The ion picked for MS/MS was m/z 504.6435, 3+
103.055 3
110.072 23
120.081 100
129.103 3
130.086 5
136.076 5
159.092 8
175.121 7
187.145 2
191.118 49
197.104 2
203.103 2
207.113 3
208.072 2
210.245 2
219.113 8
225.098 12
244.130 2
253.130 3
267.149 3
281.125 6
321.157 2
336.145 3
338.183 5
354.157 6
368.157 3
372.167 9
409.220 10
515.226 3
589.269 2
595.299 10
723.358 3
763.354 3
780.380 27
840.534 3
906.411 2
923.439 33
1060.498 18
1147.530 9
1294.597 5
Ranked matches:
1. TTLTAAITTVLHK(me)K, 25%
2. other, 75%
Fragment annotation:
103.055 3 n/a
110.072 23 immonium H
120.081 100 n/a
129.103 3 y1-H2O
130.086 5 y1-NH3
136.076 5 n/a
159.092 8 n/a
175.121 7 n/a
187.145 2 n/a
191.118 49 n/a
197.104 2 n/a
203.103 2 b2
207.113 3 n/a
208.072 2 n/a
210.245 2 n/a
219.113 8 n/a
225.098 12 n/a
244.130 2 n/a
253.130 3 n/a
267.149 3 n/a
281.125 6 n/a
321.157 2 n/a
336.145 3 n/a
338.183 5 n/a
354.157 6 n/a
368.157 3 n/a
372.167 9 n/a
409.220 10 n/a
515.226 3 n/a
589.269 2 n/a
595.299 10 n/a
723.358 3 n/a
763.354 3 n/a
780.380 27 n/a
840.534 3 y7
906.411 2 n/a
923.439 33 n/a
1060.498 18 n/a
1147.530 9 n/a
1294.597 5 n/a

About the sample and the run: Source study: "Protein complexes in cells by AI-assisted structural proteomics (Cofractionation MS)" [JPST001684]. The sample was obtained from Bacillus subtilis subsp. subtilis str. 168. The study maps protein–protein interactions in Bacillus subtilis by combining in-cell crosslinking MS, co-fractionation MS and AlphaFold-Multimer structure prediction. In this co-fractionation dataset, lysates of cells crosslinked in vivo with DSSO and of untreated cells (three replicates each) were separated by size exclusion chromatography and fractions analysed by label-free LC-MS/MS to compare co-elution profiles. The sample: strain: 168. The protease here was trypsin. Acquired on Q Exactive.